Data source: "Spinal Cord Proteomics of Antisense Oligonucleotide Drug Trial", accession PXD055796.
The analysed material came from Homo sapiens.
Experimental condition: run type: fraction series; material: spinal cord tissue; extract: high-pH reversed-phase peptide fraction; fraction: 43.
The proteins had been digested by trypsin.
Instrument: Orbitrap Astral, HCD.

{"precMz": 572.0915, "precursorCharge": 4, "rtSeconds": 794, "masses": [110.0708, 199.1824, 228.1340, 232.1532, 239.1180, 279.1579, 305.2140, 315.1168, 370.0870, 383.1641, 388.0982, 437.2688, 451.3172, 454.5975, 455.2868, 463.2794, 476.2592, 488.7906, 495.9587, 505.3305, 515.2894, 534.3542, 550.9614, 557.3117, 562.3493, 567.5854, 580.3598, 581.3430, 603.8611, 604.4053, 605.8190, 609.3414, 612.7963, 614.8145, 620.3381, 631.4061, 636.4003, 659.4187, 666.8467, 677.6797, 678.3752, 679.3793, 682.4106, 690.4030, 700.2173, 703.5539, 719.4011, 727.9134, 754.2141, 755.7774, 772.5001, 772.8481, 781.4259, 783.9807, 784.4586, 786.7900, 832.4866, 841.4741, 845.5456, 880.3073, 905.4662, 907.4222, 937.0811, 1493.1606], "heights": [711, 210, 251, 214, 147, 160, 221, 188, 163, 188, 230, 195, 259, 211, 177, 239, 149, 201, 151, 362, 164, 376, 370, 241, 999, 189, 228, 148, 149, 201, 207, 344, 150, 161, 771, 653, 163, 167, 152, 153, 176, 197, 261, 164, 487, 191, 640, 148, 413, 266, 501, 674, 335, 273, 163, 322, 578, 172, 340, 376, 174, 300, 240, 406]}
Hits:
* (+304.21)-WEVLIGSTHILTPT(-18.01)K(+304.21) (90%)
Mods: a TMTpro tag on the N-terminus, dehydration on T14 and a TMTpro tag on K15
Formula: C95[13C]14H175N21[15N]4O27
Protein match: Isoform 2 of Syntaxin-binding protein 1 (STXBP1, P61764-2)
Protein positions: 563-577
Species: Homo sapiens
Order not fixed by the main ion series: W1-E2, I5-I10, L11-T12
Ions assigned:
* 110.07 = H immonium
* 305.21 = tag ion
* 383.16 = internal GSTH
* 451.32 = y1
* 455.29 = internal EVLI
* 534.35 = y2
* 567.59 = precursor-H2O(4+)
* 620.34 = b2
* 631.41 = y3
* 719.40 = b3
* 783.98 = y12(2+)
* 832.49 = b4
* 845.55 = y5